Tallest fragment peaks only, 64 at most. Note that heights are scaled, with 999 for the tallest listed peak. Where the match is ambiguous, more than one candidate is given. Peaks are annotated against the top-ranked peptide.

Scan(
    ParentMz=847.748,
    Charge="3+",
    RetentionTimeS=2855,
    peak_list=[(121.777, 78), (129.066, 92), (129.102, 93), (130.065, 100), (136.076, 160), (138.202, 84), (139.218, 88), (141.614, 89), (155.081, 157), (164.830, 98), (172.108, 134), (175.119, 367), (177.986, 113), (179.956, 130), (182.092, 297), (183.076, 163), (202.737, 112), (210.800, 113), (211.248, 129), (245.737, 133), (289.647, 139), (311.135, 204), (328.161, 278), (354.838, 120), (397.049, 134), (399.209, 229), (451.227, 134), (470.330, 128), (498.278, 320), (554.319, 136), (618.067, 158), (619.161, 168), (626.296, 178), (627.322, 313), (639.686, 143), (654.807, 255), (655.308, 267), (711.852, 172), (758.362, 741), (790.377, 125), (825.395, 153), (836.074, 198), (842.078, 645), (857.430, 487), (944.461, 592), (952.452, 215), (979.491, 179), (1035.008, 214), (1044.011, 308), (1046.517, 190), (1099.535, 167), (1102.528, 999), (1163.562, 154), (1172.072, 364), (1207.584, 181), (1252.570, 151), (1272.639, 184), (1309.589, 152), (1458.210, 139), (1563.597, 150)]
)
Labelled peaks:
y(1) +R: 175.119
y(3) +SH: 399.209
y(4) +V: 498.278
y(5) +E: 627.322
y(6) +M: 758.362
y(7) +V: 857.430
y(8) +S: 944.461
y(10) +GT: 1102.528
y(12) +GL: 1272.639
b(3) +QAQ: 328.161
b(2)-18: 182.092
b(2)-17: 183.076
b(3)-17: 311.135
b(8)-17: 952.452
b(10)-17: 1252.570
b(10)-18^2: 626.296
b(11)-17: 1309.589
b(11)-18^2: 654.807
b(14)-18^2: 790.377
a(2): 172.108
parent-17^3: 842.078
b(11)-18^2 13C: 655.308
Proposed peptide: QAQQELRDWNGLGTSVMEVSHR (fairly high)
Modifications: none | Formula: C106H169N35O36S | Intensity explained: 57% | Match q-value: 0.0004 | Order taken from the database: Q1-Q3, Q4-N10, G11-L12, G13-T14, S20-H21

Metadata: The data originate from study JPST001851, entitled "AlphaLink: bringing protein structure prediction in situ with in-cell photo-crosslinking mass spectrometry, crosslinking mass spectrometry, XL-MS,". The biological material was derived from Escherichia coli. Sample details: run type: fraction series; strain: K12; material: cells; treatment: photo-leucine labelling and in-cell UV crosslinking; dose: 0.75 mM photo-leucine; time: 22 h growth; medium: M9 minimal medium with 0.2% glucose; extract: membrane fraction, crosslinked peptides enriched by SCX and SEC; fraction: SCX20_SEC10. Digested with trypsin. The measurements were made on Orbitrap Fusion Lumos.